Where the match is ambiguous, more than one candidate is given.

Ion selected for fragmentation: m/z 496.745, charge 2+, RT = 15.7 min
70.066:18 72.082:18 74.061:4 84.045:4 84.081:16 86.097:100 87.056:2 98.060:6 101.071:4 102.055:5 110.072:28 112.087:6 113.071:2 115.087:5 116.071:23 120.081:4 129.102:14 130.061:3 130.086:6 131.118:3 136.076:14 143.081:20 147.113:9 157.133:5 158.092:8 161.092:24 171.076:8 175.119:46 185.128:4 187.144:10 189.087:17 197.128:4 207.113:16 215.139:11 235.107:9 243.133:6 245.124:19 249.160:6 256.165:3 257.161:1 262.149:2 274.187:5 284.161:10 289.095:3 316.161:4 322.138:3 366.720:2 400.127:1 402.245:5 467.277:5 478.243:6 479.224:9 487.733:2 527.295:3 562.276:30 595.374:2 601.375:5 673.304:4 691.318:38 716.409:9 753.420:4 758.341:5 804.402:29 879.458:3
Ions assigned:
175.119	y1 +R
274.187	y2 +V
402.245	y3 +Q
562.276	y4 +C(cam)
691.318	y5 +E
804.402	y6 +L
189.087	b2 +ST
158.092	y1-NH3
257.161	y2-NH3
673.304	y5-H2O
171.076	b2-H2O
284.161	b3-H2O
161.092	a2
187.144	internal-TL-CO
197.128	internal-TL-H2O
215.139	internal-TL
243.133	internal-LE
289.095	internal-C(cam)Q
72.082	imm(V)
74.061	imm(T)
84.045	imm(E-H2O)
86.097	imm(L/I)
101.071	imm(Q)
102.055	imm(E)
112.087	imm(R-NH3)
Interpretation: STLEC(cam)QVR [0.99]
Mods: carbamidomethylation on C5
Formula: C39H69N13O15S
Monoisotopic mass: 991.4757 Da
Explained intensity: 58%
Cleavages seen: 6 of 7
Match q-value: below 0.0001
Neutral mass: 991.475 Da

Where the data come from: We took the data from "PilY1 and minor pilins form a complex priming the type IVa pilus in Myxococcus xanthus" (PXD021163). Organism of origin: Myxococcus xanthus DK 1622. Sample conditions: strain: DK1622 derivative. The digesting enzyme was trypsin. The mass spectrometer was Q Exactive.